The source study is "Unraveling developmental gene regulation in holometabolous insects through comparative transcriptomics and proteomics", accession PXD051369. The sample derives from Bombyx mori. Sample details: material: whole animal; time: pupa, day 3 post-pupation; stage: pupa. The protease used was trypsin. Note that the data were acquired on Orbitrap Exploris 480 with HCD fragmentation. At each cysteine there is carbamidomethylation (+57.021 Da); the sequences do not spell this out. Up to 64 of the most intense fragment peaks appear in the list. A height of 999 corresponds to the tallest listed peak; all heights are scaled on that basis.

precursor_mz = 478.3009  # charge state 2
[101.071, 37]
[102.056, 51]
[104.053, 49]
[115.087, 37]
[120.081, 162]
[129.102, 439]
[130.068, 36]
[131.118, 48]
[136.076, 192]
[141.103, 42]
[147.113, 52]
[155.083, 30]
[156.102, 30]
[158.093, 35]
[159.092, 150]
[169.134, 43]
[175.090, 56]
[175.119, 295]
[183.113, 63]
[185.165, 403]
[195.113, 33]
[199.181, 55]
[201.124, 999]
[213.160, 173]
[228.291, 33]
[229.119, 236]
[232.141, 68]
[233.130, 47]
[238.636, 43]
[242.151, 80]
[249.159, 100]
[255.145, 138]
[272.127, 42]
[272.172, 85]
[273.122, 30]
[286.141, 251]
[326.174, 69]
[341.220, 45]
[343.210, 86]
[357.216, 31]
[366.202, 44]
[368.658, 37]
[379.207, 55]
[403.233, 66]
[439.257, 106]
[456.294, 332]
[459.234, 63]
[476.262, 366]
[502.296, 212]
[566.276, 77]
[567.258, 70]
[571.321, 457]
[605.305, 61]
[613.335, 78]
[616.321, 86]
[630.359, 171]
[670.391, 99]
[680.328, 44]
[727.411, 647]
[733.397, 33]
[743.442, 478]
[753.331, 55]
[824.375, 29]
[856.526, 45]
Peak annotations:
175.119 y1
403.233 y3
502.296 y4
630.359 y5
743.442 y6
856.526 y7
213.160 b2
158.093 y1-NH3
273.122 y2-NH3
613.335 y5-NH3
185.165 a2
341.220 internal LQV
101.071 immonium Q
Call: VILQVIDR (confidence 99%)
Modified residues: none
Molecular formula: C43H78N12O12
Precursor error: +1.1 ppm
Share of listed intensity explained: 24%
Bonds covered: 6 of 7
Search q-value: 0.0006
Source protein: Uncharacterized protein (A0A8R2AMI1)
Location: 300-307
Neutral mass: 954.587 Da
Order not shown by the fragments: I6-D7